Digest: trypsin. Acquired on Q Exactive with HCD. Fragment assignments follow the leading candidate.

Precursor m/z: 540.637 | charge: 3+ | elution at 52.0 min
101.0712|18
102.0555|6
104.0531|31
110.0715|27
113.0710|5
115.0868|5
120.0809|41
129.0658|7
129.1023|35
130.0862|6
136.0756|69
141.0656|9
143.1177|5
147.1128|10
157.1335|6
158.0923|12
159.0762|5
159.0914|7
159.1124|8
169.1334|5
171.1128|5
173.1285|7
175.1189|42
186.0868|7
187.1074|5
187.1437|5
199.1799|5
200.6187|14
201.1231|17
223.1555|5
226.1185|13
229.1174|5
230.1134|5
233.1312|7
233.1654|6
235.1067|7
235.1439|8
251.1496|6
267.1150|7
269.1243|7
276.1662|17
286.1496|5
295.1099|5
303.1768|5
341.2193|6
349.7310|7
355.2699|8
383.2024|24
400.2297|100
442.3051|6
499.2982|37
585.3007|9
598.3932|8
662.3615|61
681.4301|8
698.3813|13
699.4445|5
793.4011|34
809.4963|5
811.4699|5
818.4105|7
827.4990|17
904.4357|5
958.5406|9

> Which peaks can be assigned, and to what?
175.1189 = y1 +R | 303.1768 = y2 +Q | 400.2297 = y3 +P | 200.6187 = y3++ | 499.2982 = y4 +V | 662.3615 = y5 +Y | 793.4011 = y6 +M | 355.2699 = b3 +KLI | 442.3051 = b4 +S | 598.3932 = b6 +VG | 699.4445 = b7 +T | 827.4990 = b8 +Q | 958.5406 = b9 +M | 158.0923 = y1-NH3 | 286.1496 = y2-NH3 | 383.2024 = y3-NH3 | 904.4357 = y7-NH3 | 169.1334 = b3-H2O++ | 681.4301 = b7-H2O | 341.2193 = b7-H2O++ | 141.0656 = int(GT-H2O) | 159.0762 = int(GT) | 159.1124 = int(SV-CO) | 173.1285 = int(IS-CO) | 187.1074 = int(SV) | 201.1231 = int(IS) | 226.1185 = int(PQ) | 230.1134 = int(TQ) | 267.1150 = int(MY-CO) | 295.1099 = int(MY) | 101.0712 = immonium Q | 104.0531 = immonium M | 136.0756 = immonium Y

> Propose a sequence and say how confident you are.
KLISVGTQMYVPQR
Confidence in the match: almost certain

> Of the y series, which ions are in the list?
y1, y2, y3, y4, y5 and y6.

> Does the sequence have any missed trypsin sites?
Yes; the enzyme missed 1, after K1.

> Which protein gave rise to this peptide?
Kank, isoform D (Kank, A8DYE0), residues 596 to 609 (shared; other genes: 1).

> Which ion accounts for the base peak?
The peak at m/z 400.2297 is the ion y3, which here means the last 3 residues (PQR), charge 1+.